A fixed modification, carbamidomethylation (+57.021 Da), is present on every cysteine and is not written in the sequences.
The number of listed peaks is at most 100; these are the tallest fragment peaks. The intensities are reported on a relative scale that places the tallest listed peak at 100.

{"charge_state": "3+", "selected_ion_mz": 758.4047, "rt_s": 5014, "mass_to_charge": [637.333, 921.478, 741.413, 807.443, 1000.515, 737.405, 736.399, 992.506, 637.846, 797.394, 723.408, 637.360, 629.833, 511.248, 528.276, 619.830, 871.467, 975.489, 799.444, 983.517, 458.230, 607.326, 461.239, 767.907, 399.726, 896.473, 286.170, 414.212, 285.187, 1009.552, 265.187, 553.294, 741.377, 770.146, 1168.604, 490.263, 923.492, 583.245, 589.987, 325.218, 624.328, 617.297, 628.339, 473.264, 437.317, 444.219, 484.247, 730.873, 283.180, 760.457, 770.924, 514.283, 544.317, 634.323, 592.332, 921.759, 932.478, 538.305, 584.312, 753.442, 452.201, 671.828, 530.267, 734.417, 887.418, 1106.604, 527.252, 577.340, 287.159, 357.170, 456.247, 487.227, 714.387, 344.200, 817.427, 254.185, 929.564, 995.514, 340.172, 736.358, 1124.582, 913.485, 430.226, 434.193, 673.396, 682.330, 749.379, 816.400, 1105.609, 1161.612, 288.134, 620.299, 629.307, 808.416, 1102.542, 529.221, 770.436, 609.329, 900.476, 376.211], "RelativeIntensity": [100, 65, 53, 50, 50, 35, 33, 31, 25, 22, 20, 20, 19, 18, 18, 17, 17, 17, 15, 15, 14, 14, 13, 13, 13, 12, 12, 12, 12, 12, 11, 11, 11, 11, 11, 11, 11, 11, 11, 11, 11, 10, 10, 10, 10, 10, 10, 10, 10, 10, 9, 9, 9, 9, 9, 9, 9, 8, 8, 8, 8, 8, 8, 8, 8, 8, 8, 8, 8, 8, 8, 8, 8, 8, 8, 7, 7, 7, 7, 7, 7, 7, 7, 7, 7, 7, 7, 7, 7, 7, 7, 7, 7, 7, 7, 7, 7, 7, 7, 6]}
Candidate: GLGETALVGMAPAIANAVFNATGK (confidence 90%)
Elemental formula: C100H165N27O31S | Monoisotopic mass: 2272.1886 Da | Intensity explained: 42% | Cleavages seen: 11 of 23 | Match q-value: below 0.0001 | Source protein: Aldehyde oxidase (BKM63_20300, A0A1J7CFH1) | Protein positions: 693-716 | Measured neutral mass: 2272.192 Da
Assignments: 637.33: y6; 921.48: y9; 741.41: b8; 807.44: y8; 1000.52: b11; 736.40: y7; 992.51: y10; 723.41: b8-H2O; 637.36: y13^2; 511.25: b6-H2O; 975.49: y10-NH3; 458.23: b5; 461.24: y9^2; 553.29: y11^2; 1168.60: b13; 490.26: y5; 624.33: b7-H2O; 628.34: y13-H2O^2; 1106.60: y11 13C; 357.17: b4; 1105.61: y11; 620.30: y6-NH3

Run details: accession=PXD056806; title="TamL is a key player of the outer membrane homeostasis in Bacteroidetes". The sample was obtained from Flavobacterium johnsoniae. Conditions of this sample: medium: CYE medium. Enzyme used for proteolysis: trypsin. The instrument used was timsTOF Pro.